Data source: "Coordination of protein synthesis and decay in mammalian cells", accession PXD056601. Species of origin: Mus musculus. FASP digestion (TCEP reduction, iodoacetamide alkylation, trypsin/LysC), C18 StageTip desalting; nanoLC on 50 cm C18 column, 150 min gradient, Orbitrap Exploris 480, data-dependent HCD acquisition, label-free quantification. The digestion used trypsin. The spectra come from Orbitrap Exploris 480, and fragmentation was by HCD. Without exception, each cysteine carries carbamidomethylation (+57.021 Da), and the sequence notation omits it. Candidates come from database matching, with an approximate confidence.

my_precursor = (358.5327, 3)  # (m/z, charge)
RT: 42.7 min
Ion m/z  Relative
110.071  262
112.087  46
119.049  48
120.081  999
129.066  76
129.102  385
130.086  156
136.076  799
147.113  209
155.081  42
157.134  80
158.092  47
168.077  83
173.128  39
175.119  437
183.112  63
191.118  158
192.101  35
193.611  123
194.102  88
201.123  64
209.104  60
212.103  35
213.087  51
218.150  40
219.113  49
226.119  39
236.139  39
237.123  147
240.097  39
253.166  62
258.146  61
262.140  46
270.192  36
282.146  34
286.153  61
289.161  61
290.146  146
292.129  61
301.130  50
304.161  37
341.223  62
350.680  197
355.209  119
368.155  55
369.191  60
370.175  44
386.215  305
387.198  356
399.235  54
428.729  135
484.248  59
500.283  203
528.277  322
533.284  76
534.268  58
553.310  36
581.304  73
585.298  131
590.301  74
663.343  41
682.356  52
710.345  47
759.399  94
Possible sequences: none found
Observed mass: 1072.576 Da